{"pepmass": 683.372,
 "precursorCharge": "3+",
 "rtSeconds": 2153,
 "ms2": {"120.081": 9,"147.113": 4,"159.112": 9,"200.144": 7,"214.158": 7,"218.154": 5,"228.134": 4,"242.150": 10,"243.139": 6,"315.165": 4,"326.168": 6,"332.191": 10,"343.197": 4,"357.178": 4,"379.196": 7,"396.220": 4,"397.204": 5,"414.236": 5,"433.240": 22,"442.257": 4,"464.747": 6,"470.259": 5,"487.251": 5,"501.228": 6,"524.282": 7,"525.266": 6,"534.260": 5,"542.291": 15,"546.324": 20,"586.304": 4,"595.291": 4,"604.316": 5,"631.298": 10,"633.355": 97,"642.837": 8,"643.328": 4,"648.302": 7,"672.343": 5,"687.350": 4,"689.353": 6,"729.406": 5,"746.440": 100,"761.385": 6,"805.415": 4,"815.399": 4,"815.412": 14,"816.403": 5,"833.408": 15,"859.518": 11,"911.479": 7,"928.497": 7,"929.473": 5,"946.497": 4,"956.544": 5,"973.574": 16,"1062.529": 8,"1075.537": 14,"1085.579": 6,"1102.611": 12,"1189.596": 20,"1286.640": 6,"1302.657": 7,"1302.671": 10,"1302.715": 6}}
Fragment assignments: 147.113 [y1 +K], 218.154 [y2 +A], 332.191 [y3 +N], 433.240 [y4 +T], 546.324 [y5 +I], 633.355 [y6 +S], 746.440 [y7 +I], 859.518 [y8 +L], 973.574 [y9 +N], 1102.611 [y10 +E], 1302.715 [y12 +SL], 242.150 [b2 +QI], 343.197 [b3 +T], 414.236 [b4 +A], 542.291 [b5 +Q], 689.353 [b6 +F], 833.408 [b8 +GS], 946.497 [b9 +L], 1075.537 [b10 +E], 1189.596 [b11 +N], 1302.671 [b12 +L], 315.165 [y3-NH3], 729.406 [y7-NH3], 956.544 [y9-NH3], 1085.579 [y10-NH3], 326.168 [b3-NH3], 396.220 [b4-H2O], 397.204 [b4-NH3], 524.282 [b5-H2O], 525.266 [b5-NH3], 672.343 [b6-NH3], 815.399 [b8-H2O], 816.403 [b8-NH3], 928.497 [b9-H2O], 929.473 [b9-NH3], 214.158 [a2], 805.415 [a8], 228.134 [internal NL], 357.178 [internal LEN], 470.259 [internal LENL], 120.081 [imm. F]
Peptide candidates:
1) QITAQFGSLENLISITNAK, probability 99%
Formula: C90H150N24O30
Calculated monoisotopic mass: 2047.0950 Da
Cleavages seen: 17 of 18
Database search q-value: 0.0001
Neutral mass: 2047.094 Da
Order taken from the database: Q1-I2

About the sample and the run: Proteins were cut into peptides with trypsin. Acquired on TripleTOF 6600+.